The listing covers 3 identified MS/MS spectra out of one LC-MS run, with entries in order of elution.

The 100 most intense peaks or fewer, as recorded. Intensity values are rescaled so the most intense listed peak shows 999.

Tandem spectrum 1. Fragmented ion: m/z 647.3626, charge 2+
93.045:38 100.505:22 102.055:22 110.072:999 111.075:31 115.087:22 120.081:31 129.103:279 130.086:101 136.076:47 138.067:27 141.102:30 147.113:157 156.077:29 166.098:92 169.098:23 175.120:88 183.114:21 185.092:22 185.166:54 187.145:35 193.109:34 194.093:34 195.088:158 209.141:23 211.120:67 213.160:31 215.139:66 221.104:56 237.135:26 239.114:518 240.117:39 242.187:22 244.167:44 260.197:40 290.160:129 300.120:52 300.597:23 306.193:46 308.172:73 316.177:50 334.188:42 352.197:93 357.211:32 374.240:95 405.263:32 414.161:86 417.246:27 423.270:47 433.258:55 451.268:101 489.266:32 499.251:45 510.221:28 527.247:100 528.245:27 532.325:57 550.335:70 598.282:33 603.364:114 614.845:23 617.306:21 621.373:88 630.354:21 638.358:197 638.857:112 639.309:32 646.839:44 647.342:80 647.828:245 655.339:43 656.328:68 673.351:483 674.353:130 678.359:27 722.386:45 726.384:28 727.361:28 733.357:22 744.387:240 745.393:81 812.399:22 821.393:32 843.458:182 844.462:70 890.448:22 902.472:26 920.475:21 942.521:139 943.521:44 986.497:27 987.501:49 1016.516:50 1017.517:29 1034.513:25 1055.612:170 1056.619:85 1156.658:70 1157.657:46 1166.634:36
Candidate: HTLVVAPSDNLK
Est. probability: 0.99
Calculated mass: 1292.7089 Da | Intensity explained: 75% | Observed mass: 1292.711 Da
Labelled peaks: 147.11: y1 +K | 260.20: y2 +L | 374.24: y3 +N | 489.27: y4 +D | 673.35: y6 +PS | 744.39: y7 +A | 843.46: y8 +V | 942.52: y9 +V | 1055.61: y10 +L | 1156.66: y11 +T | 239.11: b2 +HT | 352.20: b3 +L | 451.27: b4 +V | 550.34: b5 +V | 621.37: b6 +A | 920.48: b9 +PSD | 129.10: y1-H2O | 130.09: y1-NH3 | 242.19: y2-H2O | 357.21: y3-NH3 | 655.34: y6-H2O | 656.33: y6-NH3 | 726.38: y7-H2O | 727.36: y7-NH3 | 221.10: b2-H2O | 334.19: b3-H2O | 433.26: b4-H2O | 532.33: b5-H2O | 603.36: b6-H2O | 902.47: b9-H2O | 1016.52: b10-H2O | 211.12: a2 | 423.27: a4 | 638.36: prec-H2O^2 | 141.10: int AP-CO | 169.10: int AP | 185.09: int PS | 185.17: int LV-CO | 187.15: int TL-CO | 213.16: int LV | 215.14: int TL | 300.12: int PSD | 414.16: int PSDN | 527.25: int PSDNL | 110.07: immonium H | 111.08: immonium H 13C | 240.12: b2 13C | 528.25: int PSDNL 13C | 638.86: prec-H2O^2 13C | 674.35: y6 13C | 745.39: y7 13C | 844.46: y8 13C | 943.52: y9 13C | 1017.52: b10-H2O 13C | 1056.62: y10 13C | 1157.66: y11 13C

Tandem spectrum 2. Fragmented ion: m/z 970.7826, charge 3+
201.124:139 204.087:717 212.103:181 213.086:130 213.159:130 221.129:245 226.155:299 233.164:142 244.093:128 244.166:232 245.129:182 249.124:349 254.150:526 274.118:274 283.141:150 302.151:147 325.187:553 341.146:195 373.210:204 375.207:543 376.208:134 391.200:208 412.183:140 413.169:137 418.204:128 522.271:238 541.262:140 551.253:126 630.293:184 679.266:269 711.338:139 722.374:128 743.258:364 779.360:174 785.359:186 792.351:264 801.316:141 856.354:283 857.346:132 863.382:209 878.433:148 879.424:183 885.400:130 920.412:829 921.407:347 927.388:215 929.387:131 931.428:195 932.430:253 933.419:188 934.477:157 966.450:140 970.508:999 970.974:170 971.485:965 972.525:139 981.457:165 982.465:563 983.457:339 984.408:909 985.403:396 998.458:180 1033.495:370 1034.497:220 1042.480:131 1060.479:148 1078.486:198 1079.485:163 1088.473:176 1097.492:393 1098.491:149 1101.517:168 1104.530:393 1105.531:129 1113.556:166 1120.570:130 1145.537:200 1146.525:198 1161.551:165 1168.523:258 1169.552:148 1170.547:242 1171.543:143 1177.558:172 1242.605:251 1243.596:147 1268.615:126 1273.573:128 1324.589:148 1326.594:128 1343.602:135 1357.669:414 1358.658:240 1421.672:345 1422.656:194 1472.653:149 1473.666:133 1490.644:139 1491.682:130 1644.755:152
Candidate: TFYPGQGNNSYIFPGVALGAIC(+57.02)C(+57.02)M(+15.99)TR
Est. probability: 0.90
Calculated mass: 2909.3299 Da | Intensity explained: 40% | Observed mass: 2909.326 Da
Labelled peaks: 212.10: y3^2 +M(+15.99)TR | 743.26: y5 +C(+57.02)C(+57.02) | 856.35: y6 +I | 927.39: y7 +A | 984.41: y8 +G | 1097.49: y9 +L | 1168.52: y10 +A | 1421.67: y13 +PGV | 711.34: y13^2 | 966.45: y17^2 | 249.12: b2 +TF | 412.18: b3 +Y | 679.27: y5-CH4SO | 792.35: y6-CH4SO | 863.38: y7-CH4SO | 920.41: y8-CH4SO | 1033.50: y9-CH4SO | 1104.53: y10-CH4SO | 1357.67: y13-CH4SO | 1324.59: b12-H2O | 1472.65: b13-NH3 | 221.13: a2 | 254.15: int PGV | 283.14: int PGQ | 302.15: int FPG | 325.19: int PGVA | 921.41: y8-CH4SO 13C | 985.40: y8 13C | 1034.50: y9-CH4SO 13C | 1098.49: y9 13C | 1105.53: y10-CH4SO 13C | 1473.67: b13-NH3 13C

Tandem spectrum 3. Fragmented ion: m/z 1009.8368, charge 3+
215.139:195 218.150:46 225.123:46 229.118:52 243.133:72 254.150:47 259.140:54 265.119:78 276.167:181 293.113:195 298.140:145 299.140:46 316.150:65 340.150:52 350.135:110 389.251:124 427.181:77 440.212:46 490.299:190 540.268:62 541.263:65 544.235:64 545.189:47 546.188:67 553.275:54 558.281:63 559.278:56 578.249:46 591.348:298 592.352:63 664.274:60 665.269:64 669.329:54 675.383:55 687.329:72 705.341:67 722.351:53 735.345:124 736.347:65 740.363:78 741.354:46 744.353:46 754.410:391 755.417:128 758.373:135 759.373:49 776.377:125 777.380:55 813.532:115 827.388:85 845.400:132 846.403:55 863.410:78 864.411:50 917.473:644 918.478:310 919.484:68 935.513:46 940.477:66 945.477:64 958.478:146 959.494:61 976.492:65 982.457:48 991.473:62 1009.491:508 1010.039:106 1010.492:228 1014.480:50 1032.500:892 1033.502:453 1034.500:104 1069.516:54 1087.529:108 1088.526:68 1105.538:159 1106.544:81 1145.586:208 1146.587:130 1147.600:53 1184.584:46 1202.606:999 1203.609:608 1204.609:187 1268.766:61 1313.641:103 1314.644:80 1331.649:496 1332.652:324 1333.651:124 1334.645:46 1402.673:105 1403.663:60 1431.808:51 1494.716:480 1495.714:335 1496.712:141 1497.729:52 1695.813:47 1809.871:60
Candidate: TLSSSTQASIEIDSLYEGIDYYTTITR
Est. probability: 0.90
Calculated mass: 3026.4608 Da | Intensity explained: 77% | Observed mass: 3026.489 Da
Labelled peaks: 276.17: y2 +TR | 389.25: y3 +I | 490.30: y4 +T | 591.35: y5 +T | 754.41: y6 +Y | 917.47: y7 +Y | 1032.50: y8 +D | 1145.59: y9 +I | 1202.61: y10 +G | 1331.65: y11 +E | 1494.72: y12 +Y | 1809.87: y15 +DSL | 215.14: b2 +TL | 705.34: b7 | 776.38: b8 +A | 863.41: b9 +S | 976.49: b10 +I | 1105.54: b11 +E | 259.14: y2-NH3 | 1014.48: y8-H2O | 1184.58: y10-H2O | 1313.64: y11-H2O | 687.33: b7-H2O | 758.37: b8-H2O | 845.40: b9-H2O | 958.48: b10-H2O | 1087.53: b11-H2O | 1402.67: b14-H2O | 225.12: int IE-H2O | 229.12: int ID | 243.13: int IE | 265.12: int YT | 293.11: int YE | 298.14: int IDS-H2O | 316.15: int IDS | 350.14: int YEG | 592.35: y5 13C | 755.42: y6 13C | 759.37: b8-H2O 13C | 777.38: b8 13C | 846.40: b9-H2O 13C | 864.41: b9 13C | 918.48: y7 13C | 919.48: y7 13C2 | 1033.50: y8 13C | 1034.50: y8 13C2 | 1088.53: b11-H2O 13C | 1106.54: b11 13C | 1146.59: y9 13C | 1147.60: y9 13C2 | 1203.61: y10 13C | 1204.61: y10 13C2 | 1314.64: y11-H2O 13C | 1332.65: y11 13C | 1333.65: y11 13C2 | 1334.65: y11 13C3 | 1495.71: y12 13C | 1496.71: y12 13C2

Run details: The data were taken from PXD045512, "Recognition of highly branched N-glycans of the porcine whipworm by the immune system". Organism of origin: Trichuris suis. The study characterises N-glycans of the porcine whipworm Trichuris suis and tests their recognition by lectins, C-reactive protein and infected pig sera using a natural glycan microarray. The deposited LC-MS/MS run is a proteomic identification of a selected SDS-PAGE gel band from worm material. SDS-PAGE band excised, reduced, alkylated, in-gel trypsin digestion; nano-LC on Acclaim PepMap C18 (25 cm) with acetonitrile/formic acid gradient; Q Exactive HF Orbitrap, positive mode, top-10 HCD data-dependent acquisition. Protease: trypsin.